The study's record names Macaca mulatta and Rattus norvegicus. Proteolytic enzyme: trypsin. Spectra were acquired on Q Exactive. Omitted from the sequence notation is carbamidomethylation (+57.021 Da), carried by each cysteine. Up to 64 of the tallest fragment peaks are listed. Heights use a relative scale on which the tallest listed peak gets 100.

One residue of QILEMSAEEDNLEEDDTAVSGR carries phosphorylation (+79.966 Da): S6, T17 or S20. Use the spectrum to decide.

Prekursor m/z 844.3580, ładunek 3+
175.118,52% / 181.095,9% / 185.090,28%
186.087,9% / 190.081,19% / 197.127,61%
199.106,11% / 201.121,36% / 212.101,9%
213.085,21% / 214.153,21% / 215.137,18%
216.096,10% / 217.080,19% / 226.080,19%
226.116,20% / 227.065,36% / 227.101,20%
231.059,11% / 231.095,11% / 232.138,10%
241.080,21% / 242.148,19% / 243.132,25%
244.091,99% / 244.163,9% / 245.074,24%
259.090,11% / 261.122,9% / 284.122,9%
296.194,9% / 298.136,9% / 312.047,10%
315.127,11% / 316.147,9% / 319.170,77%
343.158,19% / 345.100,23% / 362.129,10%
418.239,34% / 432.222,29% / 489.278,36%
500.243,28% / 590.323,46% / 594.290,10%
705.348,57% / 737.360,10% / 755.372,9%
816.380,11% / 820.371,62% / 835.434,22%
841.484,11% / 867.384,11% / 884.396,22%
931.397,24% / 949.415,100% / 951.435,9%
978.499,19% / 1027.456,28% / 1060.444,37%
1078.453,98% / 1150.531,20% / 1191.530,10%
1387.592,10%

The signal assigned to y8 at 820.371, y9 at 949.415 and y10 at 1078.453 is compatible with S6 and not with T17. A modification at S6 accounts for y3 at 319.170, y9 at 949.415 and y10 at 1078.453, whereas one at S20 does not. Answer: S6 (QILEMS(ph)AEEDNLEEDDTAVSGR).

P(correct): 99%
What each peak is:
* 175.118 = y1
* 214.153 = a2
* 215.137 = internal-LE-CO
* 217.080 = internal-DT
* 227.065 = internal-ED-H2O
* 231.059 = internal-DD
* 231.095 = internal-EE-CO
* 232.138 = y2
* 241.080 = internal-EE-H2O
* 242.148 = b2
* 243.132 = internal-LE
* 245.074 = internal-ED
* 259.090 = internal-EE
* 319.170 = y3
* 343.158 = internal-DNL
* 418.239 = y4
* 489.278 = y5
* 590.323 = y6
* 705.348 = y7
* 755.372 = b7-H3PO4
* 820.371 = y8
* 931.397 = y9-H2O
* 949.415 = y9
* 1060.444 = y10-H2O
* 1078.453 = y10
* 1191.530 = y11